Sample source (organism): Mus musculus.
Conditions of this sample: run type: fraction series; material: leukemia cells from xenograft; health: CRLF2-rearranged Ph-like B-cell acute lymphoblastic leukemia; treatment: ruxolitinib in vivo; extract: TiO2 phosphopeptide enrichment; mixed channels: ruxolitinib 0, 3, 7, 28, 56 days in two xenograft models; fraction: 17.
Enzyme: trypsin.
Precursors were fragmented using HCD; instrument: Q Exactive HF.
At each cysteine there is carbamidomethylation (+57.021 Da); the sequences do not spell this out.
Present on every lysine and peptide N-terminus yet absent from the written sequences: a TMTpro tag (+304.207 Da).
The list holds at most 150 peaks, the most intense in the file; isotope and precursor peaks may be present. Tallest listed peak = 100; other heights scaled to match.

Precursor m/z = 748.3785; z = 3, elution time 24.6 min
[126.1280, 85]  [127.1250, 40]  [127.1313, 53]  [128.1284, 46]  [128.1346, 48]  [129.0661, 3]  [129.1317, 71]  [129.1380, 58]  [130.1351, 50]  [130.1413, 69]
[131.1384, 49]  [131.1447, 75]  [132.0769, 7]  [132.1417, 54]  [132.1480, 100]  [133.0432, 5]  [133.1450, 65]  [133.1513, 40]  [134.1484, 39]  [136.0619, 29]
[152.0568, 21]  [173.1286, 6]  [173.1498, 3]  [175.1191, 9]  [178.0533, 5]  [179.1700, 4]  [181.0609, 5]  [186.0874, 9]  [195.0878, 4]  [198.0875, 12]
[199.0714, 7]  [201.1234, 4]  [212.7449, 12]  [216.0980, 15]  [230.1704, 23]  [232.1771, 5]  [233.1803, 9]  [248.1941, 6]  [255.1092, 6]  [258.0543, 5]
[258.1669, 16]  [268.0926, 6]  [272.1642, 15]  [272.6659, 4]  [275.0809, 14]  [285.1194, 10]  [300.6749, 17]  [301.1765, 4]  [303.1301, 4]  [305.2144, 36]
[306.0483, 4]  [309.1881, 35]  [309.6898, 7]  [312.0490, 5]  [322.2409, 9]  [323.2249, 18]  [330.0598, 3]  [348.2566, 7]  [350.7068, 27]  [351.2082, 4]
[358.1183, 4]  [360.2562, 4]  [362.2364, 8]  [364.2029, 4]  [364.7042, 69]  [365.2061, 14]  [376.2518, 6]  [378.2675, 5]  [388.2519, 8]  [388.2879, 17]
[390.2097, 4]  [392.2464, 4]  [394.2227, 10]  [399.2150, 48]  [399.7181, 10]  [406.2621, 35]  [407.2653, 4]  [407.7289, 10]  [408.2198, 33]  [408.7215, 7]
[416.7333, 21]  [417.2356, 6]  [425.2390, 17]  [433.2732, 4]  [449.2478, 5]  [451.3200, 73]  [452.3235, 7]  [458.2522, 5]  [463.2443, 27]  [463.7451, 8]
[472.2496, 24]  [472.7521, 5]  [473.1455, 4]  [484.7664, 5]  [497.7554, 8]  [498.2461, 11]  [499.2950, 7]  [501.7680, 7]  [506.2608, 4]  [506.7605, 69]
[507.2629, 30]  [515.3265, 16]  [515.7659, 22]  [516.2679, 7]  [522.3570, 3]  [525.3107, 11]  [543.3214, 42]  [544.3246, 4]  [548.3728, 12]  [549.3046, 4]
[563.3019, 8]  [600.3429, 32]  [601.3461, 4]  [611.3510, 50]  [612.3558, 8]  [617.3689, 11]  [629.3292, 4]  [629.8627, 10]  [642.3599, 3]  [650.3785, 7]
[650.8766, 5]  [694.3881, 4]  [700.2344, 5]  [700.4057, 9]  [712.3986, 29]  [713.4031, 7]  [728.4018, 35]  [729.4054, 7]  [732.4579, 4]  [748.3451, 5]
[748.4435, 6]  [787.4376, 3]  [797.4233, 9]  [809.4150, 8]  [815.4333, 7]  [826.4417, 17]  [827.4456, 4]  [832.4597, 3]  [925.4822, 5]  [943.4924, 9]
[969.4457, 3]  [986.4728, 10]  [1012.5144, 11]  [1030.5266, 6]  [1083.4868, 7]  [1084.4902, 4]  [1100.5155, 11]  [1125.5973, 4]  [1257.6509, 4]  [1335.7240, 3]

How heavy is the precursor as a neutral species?
2242.114 Da, obtained as 3 × (m/z − 1.00728).

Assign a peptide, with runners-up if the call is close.
THGQSQSINCNTCK
Probability: 0.99

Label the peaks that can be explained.
| m/z | ion |
|---|---|
| 126.1280 | reporter |
| 127.1250 | reporter |
| 127.1313 | reporter |
| 128.1284 | reporter |
| 128.1346 | reporter |
| 129.1317 | reporter |
| 129.1380 | reporter |
| 130.1351 | reporter |
| 130.1413 | reporter |
| 131.1384 | reporter |
| 131.1447 | reporter |
| 132.1417 | reporter |
| 132.1480 | reporter |
| 133.0432 | immonium C(cam) |
| 133.1450 | reporter |
| 133.1513 | reporter |
| 134.1484 | reporter |
| 173.1286 | internal SI-CO |
| 186.0874 | internal GQ |
| 195.0878 | internal HG |
| 198.0875 | internal QS-H2O |
| 201.1234 | internal SI |
| 216.0980 | internal QS |
| 272.1642 | b2^2 |
| 272.6659 | b2^2 isotope |
| 275.0809 | internal NC |
| 285.1194 | internal SQS-H2O |
| 300.6749 | b3^2 |
| 301.1765 | b3^2 isotope |
| 303.1301 | internal SQS |
| 305.2144 | intact tag |
| 364.7042 | b4^2 |
| 365.2061 | b4^2 isotope |
| 378.2675 | a1 |
| 399.2150 | b5-H2O^2 |
| 399.7181 | b5-H2O^2 isotope |
| 406.2621 | b1 |
| 407.2653 | b1 isotope |
| 408.2198 | b5^2 |
| 408.7215 | b5^2 isotope |
| 451.3200 | y1 |
| 452.3235 | y1 isotope |
| 463.2443 | b6-H2O^2 |
| 463.7451 | b6-H2O^2 isotope |
| 472.2496 | b6^2 |
| 472.7521 | b6^2 isotope |
| 506.7605 | b7-H2O^2 |
| 507.2629 | b7-H2O^2 isotope |
| 515.3265 | a2 |
| 515.7659 | b7^2 |
| 516.2679 | b7^2 isotope |
| 525.3107 | b2-H2O |
| 543.3214 | b2 |
| 544.3246 | b2 isotope |
| 563.3019 | b8-H2O^2 |
| 600.3429 | b3 |
| 601.3461 | b3 isotope |
| 611.3510 | y2 |
| 612.3558 | y2 isotope |
| 629.3292 | b9^2 |
| 694.3881 | y3-H2O |
| 700.4057 | a4 |
| 712.3986 | y3 |
| 713.4031 | y3 isotope |
| 728.4018 | b4 |
| 729.4054 | b4 isotope |
| 787.4376 | a5 |
| 797.4233 | b5-H2O |
| 809.4150 | y4-NH3 |
| 815.4333 | b5 |
| 826.4417 | y4 |
| 827.4456 | y4 isotope |
| 925.4822 | b6-H2O |
| 943.4924 | b6 |
| 969.4457 | y5-NH3 |
| 986.4728 | y5 |
| 1012.5144 | b7-H2O |
| 1030.5266 | b7 |
| 1083.4868 | y6-NH3 |
| 1084.4902 | y6-NH3 isotope |
| 1100.5155 | y6 |
| 1125.5973 | b8-H2O |
| 1257.6509 | b9 |

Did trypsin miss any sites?
Zero missed sites.

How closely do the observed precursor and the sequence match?
The m/z calculates to 748.3766, so the error is +2.5 ppm.

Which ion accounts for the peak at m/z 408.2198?
The peak at m/z 408.2198 is assigned to b5^2, which represents the first 5 residues (THGQS), charge 2+.